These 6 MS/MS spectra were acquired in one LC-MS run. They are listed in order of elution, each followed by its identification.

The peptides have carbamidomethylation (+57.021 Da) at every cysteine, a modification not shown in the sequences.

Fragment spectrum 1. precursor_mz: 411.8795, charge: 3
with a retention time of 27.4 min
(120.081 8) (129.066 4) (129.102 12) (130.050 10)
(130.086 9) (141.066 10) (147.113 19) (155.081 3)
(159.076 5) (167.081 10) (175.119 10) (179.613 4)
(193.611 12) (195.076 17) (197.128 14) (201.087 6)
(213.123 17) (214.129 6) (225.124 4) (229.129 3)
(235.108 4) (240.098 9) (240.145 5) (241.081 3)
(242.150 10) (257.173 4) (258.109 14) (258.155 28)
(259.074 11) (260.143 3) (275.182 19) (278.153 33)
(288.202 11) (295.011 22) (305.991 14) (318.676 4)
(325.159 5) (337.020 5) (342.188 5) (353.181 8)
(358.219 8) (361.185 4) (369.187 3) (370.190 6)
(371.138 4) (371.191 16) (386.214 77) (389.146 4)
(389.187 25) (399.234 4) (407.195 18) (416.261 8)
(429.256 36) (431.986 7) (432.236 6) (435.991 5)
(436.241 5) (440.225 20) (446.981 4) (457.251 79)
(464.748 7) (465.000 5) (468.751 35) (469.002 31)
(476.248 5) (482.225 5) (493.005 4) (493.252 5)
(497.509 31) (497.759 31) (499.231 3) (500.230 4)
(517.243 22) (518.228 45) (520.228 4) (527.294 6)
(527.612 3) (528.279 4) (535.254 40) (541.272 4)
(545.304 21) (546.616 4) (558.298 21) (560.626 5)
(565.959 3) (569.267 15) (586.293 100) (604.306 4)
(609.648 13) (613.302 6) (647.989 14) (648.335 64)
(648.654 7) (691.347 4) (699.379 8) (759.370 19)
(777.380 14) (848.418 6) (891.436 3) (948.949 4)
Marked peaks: y1 +K at 147.113, y2 +M at 278.153, y3 +E at 407.195, y4 +Q at 535.254, y5 +I at 648.335, y6 +E at 777.380, y7 +A at 848.418, b2 +RT at 258.155, b3 +Q at 386.214, b3^2 at 193.611, b4 +A at 457.251, b4^2 at 229.129, b5 +E at 586.293, b6 +I at 699.379, y1-H2O at 129.102, y1-NH3 at 130.086, y2-H2O at 260.143, y3-H2O at 389.187, y4-H2O at 517.243, y4-NH3 at 518.228, y6-H2O at 759.370, b2-H2O at 240.145, b3-NH3 at 369.187, b4-NH3 at 440.225, b5-NH3 at 569.267, a3 at 358.219, a4 at 429.256, a5 at 558.298, AE internal at 201.087, QE-H2O internal at 240.098, IQ internal at 242.150, QE internal at 258.109, EIQ-H2O internal at 353.181, QEM-H2O internal at 371.138, EIQ internal at 371.191, QEM internal at 389.146
Assignment: RTQAEIQEMK
Confidence: 0.99
Calculated monoisotopic mass: 1232.6183 Da
Backbone bonds with an ion: 8 of 9
Measured neutral mass: 1232.617 Da

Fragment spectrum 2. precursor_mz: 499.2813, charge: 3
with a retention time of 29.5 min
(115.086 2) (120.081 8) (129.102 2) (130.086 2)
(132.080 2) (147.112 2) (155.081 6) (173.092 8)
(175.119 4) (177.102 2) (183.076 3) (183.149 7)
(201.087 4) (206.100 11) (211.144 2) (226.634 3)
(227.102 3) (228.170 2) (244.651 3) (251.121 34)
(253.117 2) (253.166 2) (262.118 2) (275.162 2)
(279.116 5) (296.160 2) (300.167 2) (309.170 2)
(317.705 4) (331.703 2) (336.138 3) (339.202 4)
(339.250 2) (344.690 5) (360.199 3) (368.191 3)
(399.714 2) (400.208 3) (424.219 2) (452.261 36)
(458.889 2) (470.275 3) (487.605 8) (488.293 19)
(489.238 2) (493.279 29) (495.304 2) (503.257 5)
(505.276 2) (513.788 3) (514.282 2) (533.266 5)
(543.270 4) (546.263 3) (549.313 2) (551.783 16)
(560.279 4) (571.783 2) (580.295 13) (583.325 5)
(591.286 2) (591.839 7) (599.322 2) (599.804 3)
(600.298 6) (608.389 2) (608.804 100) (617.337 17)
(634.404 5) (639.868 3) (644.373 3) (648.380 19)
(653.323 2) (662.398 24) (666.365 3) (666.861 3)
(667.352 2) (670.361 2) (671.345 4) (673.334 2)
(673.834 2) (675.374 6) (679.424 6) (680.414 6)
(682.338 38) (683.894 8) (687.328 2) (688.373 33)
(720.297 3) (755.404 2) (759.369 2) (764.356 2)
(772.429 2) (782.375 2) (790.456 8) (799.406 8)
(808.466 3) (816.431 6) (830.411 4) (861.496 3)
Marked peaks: y4 at 488.293, y4^2 at 244.651, y5 +E at 617.337, y5^2 at 309.170, y6 +A at 688.373, y6^2 at 344.690, y7 +Q at 816.431, y9^2 +PL at 513.788, y10^2 +R at 591.839, y11^2 +L at 648.380, y12^2 +A at 683.894, b2 +EA at 201.087, b4 +LR at 470.275, b6 +PL at 680.414, b7 +Q at 808.466, y5-H2O at 599.322, y5-NH3 at 600.298, y5-H2O^2 at 300.167, y6-H2O at 670.361, y6-NH3 at 671.345, y7-NH3 at 799.406, y7-H2O^2 at 399.714, y7-NH3^2 at 400.208, y9-NH3^2 at 505.276, y10-NH3^2 at 583.325, y11-NH3^2 at 639.868, y12-NH3^2 at 675.374, b2-H2O at 183.076, b3-H2O at 296.160, b4-H2O at 452.261, b4-H2O^2 at 226.634, b5-H2O at 549.313, b5-H2O^2 at 275.162, b6-H2O at 662.398, b6-H2O^2 at 331.703, b7-H2O at 790.456, b8-H2O at 861.496, a2 at 173.092, parent-H2O^3 at 493.279
Assignment: EALRPLQAEARQ[Deamidated]L
Confidence: 0.90
Calculated monoisotopic mass: 1494.8154 Da
Backbone bonds with an ion: 8 of 12
Measured neutral mass: 1494.822 Da

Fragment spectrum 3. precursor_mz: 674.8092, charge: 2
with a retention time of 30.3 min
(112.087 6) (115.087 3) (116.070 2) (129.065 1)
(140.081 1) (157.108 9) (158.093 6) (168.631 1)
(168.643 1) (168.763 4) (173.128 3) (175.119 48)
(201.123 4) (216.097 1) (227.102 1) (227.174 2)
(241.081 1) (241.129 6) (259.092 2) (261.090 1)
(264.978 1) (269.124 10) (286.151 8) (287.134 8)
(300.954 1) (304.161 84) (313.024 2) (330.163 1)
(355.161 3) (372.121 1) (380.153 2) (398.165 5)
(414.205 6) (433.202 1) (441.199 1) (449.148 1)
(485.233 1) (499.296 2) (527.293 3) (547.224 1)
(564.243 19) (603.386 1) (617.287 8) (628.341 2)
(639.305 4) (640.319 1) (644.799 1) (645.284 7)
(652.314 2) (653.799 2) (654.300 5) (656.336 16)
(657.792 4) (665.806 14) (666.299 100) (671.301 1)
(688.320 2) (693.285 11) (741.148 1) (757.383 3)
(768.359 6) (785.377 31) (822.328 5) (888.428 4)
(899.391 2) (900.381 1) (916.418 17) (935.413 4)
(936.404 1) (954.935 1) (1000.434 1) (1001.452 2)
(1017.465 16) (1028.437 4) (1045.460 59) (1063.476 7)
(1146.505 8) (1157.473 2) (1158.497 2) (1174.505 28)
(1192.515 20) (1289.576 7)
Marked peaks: y1 +R at 175.119, y2 +E at 304.161, y3 +E at 433.202, y4 +M at 564.243, y5 +E at 693.285, y6 +E at 822.328, y7 +L at 935.413, y8 +Q at 1063.476, y9 +E at 1192.515, b2 +RE at 286.151, b3 +Q at 414.205, b4 +L at 527.293, b5 +E at 656.336, b6 +E at 785.377, b7 +M at 916.418, b8 +E at 1045.460, b9 +E at 1174.505, y1-H2O at 157.108, y1-NH3 at 158.093, y2-NH3 at 287.134, b2-NH3 at 269.124, b5-NH3 at 639.305, b6-NH3 at 768.359, b7-NH3 at 899.391, b8-NH3 at 1028.437, b9-NH3 at 1157.473, a4 at 499.296, a5 at 628.341, a6 at 757.383, a7 at 888.428, a8 at 1017.465, a9 at 1146.505, parent-H2O^2 at 665.806, parent-NH3^2 at 666.299, EE-H2O internal at 241.081, EE internal at 259.092, EM internal at 261.090, immonium R-NH3 at 112.087
Assignment: REQLEEMEER
Confidence: 0.99
Calculated monoisotopic mass: 1347.6089 Da
Backbone bonds with an ion: 9 of 9
Measured neutral mass: 1347.604 Da

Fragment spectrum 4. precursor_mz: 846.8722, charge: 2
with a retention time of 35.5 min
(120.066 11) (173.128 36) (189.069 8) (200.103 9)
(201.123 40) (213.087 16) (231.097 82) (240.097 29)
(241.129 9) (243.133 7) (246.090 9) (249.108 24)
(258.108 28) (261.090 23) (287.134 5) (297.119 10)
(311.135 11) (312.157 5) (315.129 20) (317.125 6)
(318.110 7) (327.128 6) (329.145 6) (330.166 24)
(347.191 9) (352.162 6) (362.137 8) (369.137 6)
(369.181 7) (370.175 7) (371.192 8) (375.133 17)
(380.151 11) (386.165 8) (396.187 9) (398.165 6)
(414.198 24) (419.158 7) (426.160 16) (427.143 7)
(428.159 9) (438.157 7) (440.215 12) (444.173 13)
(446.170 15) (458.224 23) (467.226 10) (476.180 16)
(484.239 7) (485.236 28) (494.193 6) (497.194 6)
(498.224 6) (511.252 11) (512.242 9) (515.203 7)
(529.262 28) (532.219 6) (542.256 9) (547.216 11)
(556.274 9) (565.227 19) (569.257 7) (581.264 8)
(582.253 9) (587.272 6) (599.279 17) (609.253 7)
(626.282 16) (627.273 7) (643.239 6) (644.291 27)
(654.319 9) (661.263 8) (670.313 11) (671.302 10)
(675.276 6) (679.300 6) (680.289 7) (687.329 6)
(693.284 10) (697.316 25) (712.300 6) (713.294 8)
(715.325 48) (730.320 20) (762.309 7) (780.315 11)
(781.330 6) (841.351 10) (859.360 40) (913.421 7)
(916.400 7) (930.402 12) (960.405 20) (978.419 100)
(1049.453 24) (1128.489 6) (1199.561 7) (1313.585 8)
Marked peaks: y1 +T at 120.066, y2 +E at 249.108, y3 +M at 380.151, y5 +GG at 494.193, y6 +A at 565.227, y7 +Q at 693.284, y8 +S at 780.315, y10 +PT at 978.419, y11 +A at 1049.453, b2 +SL at 201.123, b3 +E at 330.166, b4 +Q at 458.224, b5 +A at 529.262, b6 +D at 644.291, b7 +A at 715.325, b9 +PT at 913.421, b12 +SQA at 1199.561, b14 +GG at 1313.585, y2-H2O at 231.097, y3-H2O at 362.137, y4-H2O at 419.158, y5-H2O at 476.180, y6-H2O at 547.216, y7-H2O at 675.276, y8-H2O at 762.309, y10-H2O at 960.405, b3-H2O at 312.157, b4-H2O at 440.215, b5-H2O at 511.252, b5-NH3 at 512.242, b6-H2O at 626.282, b7-H2O at 697.316, a2 at 173.128, a7 at 687.329, GM internal at 189.069, QA internal at 200.103, EQ-H2O internal at 240.097, LE internal at 243.133, GGM internal at 246.090, EQ internal at 258.108, ME internal at 261.090, SQA internal at 287.134, EQA-H2O internal at 311.135, QAD internal at 315.129, AGGM internal at 317.125, GME internal at 318.110, EQA internal at 329.145, LEQ internal at 371.192, GGME internal at 375.133, QADA internal at 386.165, PTSQ internal at 414.198, EQAD internal at 444.173, PTSQA internal at 485.236, PTSQAG internal at 542.256
Assignment: SLEQADAPTSQAGGMET
Confidence: 0.99
Calculated monoisotopic mass: 1691.7308 Da
Backbone bonds with an ion: 13 of 16
Measured neutral mass: 1691.730 Da

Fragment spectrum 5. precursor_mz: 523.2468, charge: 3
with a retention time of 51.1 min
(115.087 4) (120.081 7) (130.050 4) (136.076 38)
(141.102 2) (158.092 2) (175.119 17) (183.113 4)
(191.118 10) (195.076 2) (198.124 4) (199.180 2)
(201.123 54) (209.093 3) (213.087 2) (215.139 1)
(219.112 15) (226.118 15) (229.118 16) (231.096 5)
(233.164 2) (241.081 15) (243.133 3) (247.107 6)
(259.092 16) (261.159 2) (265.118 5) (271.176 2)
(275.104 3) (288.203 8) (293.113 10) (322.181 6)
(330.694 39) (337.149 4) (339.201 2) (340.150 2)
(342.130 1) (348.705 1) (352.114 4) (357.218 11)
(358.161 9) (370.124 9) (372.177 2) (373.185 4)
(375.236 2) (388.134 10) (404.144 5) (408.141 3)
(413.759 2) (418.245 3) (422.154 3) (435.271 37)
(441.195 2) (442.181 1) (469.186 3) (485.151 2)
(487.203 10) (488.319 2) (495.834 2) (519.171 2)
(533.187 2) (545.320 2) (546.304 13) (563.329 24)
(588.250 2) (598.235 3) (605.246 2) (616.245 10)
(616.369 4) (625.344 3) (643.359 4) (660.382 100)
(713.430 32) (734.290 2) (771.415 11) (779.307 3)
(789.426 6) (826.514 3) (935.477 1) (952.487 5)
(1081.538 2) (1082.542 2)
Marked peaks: y1 +R at 175.119, y2 +L at 288.203, y3 +F at 435.271, y4 +Q at 563.329, y5 +P at 660.382, y5^2 at 330.694, y6 +E at 789.426, y7 +Y at 952.487, y8 +E at 1081.538, b2 +DL at 229.118, b3 +E at 358.161, b4 +E at 487.203, b5 +E at 616.245, b6 +Y at 779.307, y1-NH3 at 158.092, y2-NH3 at 271.176, y3-NH3 at 418.245, y4-H2O at 545.320, y4-NH3 at 546.304, y5-NH3 at 643.359, y5-NH3^2 at 322.181, y6-H2O at 771.415, b3-H2O at 340.150, b5-H2O at 598.235, a2 at 201.123, a5 at 588.250, PQ-CO internal at 198.124, LE-CO internal at 215.139, PQ internal at 226.118, EE-CO internal at 231.096, FL-CO internal at 233.164, EE-H2O internal at 241.081, LE internal at 243.133, EE internal at 259.092, FL internal at 261.159, EY-CO internal at 265.118, EY-H2O internal at 275.104, EY internal at 293.113, EEE-H2O internal at 370.124, LEE internal at 372.177, PQF internal at 373.185, EEE internal at 388.134, EEY-H2O internal at 404.144, EEY internal at 422.154, immonium F at 120.081, immonium Y at 136.076
Assignment: DLEEEYEPQFLR
Confidence: 0.99
Calculated monoisotopic mass: 1566.7202 Da
Backbone bonds with an ion: 10 of 11
Measured neutral mass: 1566.719 Da

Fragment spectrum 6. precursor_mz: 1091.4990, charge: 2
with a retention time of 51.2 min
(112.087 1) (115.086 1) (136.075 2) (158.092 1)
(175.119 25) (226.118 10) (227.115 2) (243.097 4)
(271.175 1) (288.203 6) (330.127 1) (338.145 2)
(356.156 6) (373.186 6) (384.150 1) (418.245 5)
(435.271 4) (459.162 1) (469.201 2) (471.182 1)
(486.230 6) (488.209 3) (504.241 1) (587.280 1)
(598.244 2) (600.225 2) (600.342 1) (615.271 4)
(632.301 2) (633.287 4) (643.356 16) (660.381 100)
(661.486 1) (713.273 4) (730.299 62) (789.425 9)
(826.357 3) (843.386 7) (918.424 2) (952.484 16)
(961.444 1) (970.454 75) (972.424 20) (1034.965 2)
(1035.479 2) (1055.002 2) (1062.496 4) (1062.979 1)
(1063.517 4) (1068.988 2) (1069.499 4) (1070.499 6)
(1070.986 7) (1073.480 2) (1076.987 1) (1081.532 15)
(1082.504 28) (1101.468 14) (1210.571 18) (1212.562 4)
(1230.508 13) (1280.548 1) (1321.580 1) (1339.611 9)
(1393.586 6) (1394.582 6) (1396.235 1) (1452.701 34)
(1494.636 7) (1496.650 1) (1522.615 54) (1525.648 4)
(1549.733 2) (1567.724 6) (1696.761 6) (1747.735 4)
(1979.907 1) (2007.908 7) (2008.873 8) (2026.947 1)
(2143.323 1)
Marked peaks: y1 +R at 175.119, y2 +L at 288.203, y3 +F at 435.271, y5 +PQ at 660.381, y6 +E at 789.425, y7 +Y at 952.484, y8 +E at 1081.532, y9 +E at 1210.571, y10 +E at 1339.611, y11 +L at 1452.701, y12 +D at 1567.724, b6 at 730.299, b7 +L at 843.386, b8 +E at 972.424, b9 +E at 1101.468, b10 +E at 1230.508, b11 +Y at 1393.586, b12 +E at 1522.615, b14 +PQ at 1747.735, b16 +FL at 2007.908, y1-NH3 at 158.092, y2-NH3 at 271.175, y3-NH3 at 418.245, y5-NH3 at 643.356, y8-H2O at 1063.517, y12-H2O at 1549.733, y15-NH3^2 at 961.444, b6-NH3 at 713.273, b7-NH3 at 826.357, a9 at 1073.480, a12 at 1494.636, parent-H2O^2 at 1082.504, PQ internal at 226.118, PQF internal at 373.186, immonium R-NH3 at 112.087, immonium Y at 136.075, b11 13C at 1394.582
Assignment: [Carbamyl]-AESRQDLEEEYEPQFLR
Confidence: 0.99
Calculated monoisotopic mass: 2180.9974 Da
Backbone bonds with an ion: 11 of 16
Measured neutral mass: 2180.983 Da

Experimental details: Source species: Homo sapiens. Which fragmentation method? HCD.